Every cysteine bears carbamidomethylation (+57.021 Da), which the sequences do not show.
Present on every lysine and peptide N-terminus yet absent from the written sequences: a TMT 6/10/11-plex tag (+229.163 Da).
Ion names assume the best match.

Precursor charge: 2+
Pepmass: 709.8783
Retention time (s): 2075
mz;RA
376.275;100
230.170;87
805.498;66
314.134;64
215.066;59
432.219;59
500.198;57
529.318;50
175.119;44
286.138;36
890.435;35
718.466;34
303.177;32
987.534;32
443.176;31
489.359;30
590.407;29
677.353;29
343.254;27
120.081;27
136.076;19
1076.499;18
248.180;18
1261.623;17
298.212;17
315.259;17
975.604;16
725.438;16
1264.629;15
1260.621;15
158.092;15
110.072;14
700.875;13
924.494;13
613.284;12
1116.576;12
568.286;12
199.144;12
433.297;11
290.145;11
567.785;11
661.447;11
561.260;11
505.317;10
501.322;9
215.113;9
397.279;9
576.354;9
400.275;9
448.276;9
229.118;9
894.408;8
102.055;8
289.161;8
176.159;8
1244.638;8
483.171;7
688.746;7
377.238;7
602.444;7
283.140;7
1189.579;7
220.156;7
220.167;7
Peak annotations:
imm. E 102.06
imm. F 120.08
y1-NH3 158.09
y1 175.12
y2-NH3 215.11
intact tag 230.17
y3 303.18
a1 315.26
b1 343.25
b2 400.28
y4 432.22
a3 501.32
b3 529.32
p-H2O 2+ 700.88
b5 725.44
y8 890.44
b7 987.53
y10 1076.50
b8 1116.58
b10 1244.64
Leading candidate: LGEPVFDEAGR
Certainty: 99%
Mods: only the fixed ones
Precursor mass error: +1.1 ppm
Intensity explained: 37%
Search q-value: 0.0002
Protein match: Site-specific DNA-methyltransferase (E8L03_10895, A0ABX6NIG6)
Protein positions: 422-432

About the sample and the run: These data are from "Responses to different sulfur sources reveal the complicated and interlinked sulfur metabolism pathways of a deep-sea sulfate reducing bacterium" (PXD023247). Sampled organism(s): Oceanidesulfovibrio marinus. Conditions of this sample: run type: fraction series; strain: CS1; material: cells. Digestion protease: trypsin. The mass spectrometer used was Q Exactive Plus, with HCD as the fragmentation method.